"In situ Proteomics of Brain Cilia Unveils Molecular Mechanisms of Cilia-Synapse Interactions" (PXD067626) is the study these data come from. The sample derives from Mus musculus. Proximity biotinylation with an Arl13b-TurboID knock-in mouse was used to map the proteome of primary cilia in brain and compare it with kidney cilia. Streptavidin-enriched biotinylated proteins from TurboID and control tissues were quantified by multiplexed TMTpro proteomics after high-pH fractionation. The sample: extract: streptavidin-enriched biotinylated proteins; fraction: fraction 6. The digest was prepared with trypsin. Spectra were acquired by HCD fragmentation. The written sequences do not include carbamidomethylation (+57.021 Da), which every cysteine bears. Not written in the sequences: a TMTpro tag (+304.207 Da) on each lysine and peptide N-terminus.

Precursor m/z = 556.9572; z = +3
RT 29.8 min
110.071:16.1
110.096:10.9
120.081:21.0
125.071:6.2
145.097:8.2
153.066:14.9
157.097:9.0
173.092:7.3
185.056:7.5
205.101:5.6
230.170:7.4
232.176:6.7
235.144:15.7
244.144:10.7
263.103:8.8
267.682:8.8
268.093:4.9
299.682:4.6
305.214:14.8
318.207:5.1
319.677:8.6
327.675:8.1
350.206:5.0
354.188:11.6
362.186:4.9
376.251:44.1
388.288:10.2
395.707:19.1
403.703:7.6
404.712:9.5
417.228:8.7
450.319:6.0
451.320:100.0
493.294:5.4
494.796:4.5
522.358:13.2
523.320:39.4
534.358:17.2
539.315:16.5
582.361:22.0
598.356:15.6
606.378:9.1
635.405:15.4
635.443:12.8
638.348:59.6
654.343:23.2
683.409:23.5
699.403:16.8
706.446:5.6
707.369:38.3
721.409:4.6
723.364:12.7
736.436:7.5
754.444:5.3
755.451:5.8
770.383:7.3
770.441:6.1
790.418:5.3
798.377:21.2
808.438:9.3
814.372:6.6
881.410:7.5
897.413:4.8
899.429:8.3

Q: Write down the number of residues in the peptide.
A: A total of 9 residues.

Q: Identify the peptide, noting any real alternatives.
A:
1) AFDCTATM[Oxidation]K (prob. 0.99)

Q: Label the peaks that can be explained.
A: 120.081 is imm. F, 267.682 is y2-64^2, 299.682 is y2^2, 305.214 is cleaved tag, 318.207 is y3-64^2, 350.206 is y3^2, 376.251 is b1, 451.320 is y1, 523.320 is b2, 534.358 is y2-64, 598.356 is y2, 635.405 is y3-64, 638.348 is b3, 699.403 is y3, 706.446 is y4-64, 770.383 is a4, 770.441 is y4, 798.377 is b4, 881.410 is b5-18, 899.429 is b5